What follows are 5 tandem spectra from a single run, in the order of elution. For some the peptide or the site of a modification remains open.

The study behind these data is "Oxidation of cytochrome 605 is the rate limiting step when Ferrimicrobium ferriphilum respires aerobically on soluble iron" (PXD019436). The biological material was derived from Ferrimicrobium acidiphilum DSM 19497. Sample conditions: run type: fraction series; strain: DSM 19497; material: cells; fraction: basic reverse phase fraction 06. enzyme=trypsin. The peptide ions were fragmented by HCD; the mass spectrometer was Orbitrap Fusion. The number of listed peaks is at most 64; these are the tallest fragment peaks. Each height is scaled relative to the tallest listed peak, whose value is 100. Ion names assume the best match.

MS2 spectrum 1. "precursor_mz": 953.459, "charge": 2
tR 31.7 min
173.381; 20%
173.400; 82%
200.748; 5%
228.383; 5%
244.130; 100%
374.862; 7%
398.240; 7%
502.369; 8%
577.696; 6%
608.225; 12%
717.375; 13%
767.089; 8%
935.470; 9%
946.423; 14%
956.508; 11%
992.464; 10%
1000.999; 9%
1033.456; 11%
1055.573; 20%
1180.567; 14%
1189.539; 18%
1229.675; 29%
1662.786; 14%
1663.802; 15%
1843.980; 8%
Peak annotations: 244.130 is y2, 717.375 is b8, 956.508 is b11, 1055.573 is b12, 1189.539 is y11, 1662.786 is b17, 1663.802 is b17 iso1
Peptide call: SLITSGASPAAVTTM(ox)EEPQ (prob. 0.60)

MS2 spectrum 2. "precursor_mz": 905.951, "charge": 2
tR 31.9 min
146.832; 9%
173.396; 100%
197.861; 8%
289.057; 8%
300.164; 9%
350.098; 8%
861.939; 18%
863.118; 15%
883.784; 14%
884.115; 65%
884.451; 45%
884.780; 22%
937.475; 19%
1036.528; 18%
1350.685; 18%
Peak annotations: 937.475 is b9, 1036.528 is b10, 1350.685 is b13
Peptide call: DSGRPLPDVVGQESNGLA (prob. 0.60)

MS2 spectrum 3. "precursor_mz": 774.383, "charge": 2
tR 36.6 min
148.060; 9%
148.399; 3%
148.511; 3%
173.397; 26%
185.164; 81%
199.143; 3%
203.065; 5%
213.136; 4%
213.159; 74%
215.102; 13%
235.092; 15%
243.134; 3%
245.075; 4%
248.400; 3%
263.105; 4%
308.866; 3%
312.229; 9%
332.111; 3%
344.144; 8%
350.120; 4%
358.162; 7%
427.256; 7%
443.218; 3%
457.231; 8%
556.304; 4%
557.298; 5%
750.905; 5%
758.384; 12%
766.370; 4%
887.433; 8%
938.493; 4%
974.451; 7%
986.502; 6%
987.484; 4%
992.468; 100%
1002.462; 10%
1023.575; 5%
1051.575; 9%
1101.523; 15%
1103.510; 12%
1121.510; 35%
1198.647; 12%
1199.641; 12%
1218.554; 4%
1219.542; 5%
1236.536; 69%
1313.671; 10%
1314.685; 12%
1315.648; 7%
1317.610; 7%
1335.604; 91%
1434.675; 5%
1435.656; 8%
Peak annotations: 148.060 is y1, 185.164 is a2, 199.143 is int VV, 203.065 is int DS, 213.159 is b2, 215.102 is int VD, 235.092 is y2, 245.075 is int DE, 263.105 is int FD, 312.229 is b3, 332.111 is y3-H2O, 344.144 is int VDE, 350.120 is y3, 427.256 is b4, 758.384 is int PERLFD, 766.370 is y6, 938.493 is b8, 974.451 is y8-H2O, 992.468 is y8, 1023.575 is a9, 1051.575 is b9, 1121.510 is y9, 1198.647 is b10, 1199.641 is b10 iso1, 1236.536 is y10, 1313.671 is b11, 1314.685 is b11 iso1, 1335.604 is y11, 1434.675 is y12
Peptide call: LVVDEPERLFDSE (prob. 0.99)

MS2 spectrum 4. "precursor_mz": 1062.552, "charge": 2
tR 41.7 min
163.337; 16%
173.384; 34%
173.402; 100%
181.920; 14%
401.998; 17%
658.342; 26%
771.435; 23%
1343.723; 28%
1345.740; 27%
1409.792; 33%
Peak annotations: 658.342 is y6, 771.435 is y7, 1409.792 is y13
Peptide call: ILEDEDPIDTLVIGPEVEK (prob. 0.60)

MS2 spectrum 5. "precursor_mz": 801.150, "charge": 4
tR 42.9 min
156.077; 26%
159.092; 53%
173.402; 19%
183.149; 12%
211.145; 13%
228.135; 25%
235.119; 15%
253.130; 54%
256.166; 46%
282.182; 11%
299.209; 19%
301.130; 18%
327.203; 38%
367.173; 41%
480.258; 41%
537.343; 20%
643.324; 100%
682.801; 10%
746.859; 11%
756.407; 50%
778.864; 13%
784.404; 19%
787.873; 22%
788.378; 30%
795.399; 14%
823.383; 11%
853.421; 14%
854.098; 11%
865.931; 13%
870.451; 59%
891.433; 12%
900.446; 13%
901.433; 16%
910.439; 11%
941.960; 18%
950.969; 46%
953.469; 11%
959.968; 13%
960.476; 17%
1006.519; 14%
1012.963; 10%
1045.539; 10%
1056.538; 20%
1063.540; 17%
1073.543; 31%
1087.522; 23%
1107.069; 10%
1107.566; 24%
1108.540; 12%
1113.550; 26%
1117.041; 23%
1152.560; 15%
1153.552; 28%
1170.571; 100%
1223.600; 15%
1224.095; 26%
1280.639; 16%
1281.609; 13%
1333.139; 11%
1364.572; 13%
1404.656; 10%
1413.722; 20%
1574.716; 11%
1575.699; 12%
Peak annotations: 156.077 is y1, 159.092 is Imm-W, 183.149 is int PL-CO, 211.145 is int PL, 228.135 is int NL, 235.119 is y2-H2O, 253.130 is y2, 256.166 is b3, 282.182 is int APL, 299.209 is a4, 301.130 is int WN, 327.203 is b4, 367.173 is y3, 480.258 is y4, 537.343 is b6, 643.324 is y5, 756.407 is y6, 784.404 is b16^2, 853.421 is y7-NH3, 865.931 is b17^2, 870.451 is y7, 900.446 is b18-H2O^2, 950.969 is b19-H2O^2, 959.968 is b19^2, 960.476 is b19^2 iso1, 1056.538 is y8, 1073.543 is b22^2, 1113.550 is y9, 1117.041 is y20^2, 1153.552 is y10-NH3, 1170.571 is y10, 1223.600 is b24^2, 1224.095 is b24^2 iso1, 1333.139 is y24^2, 1413.722 is b14
Peptide call: VGVAPLPTFSGHSYPGYSTIGGWNLYINPH (prob. 0.99)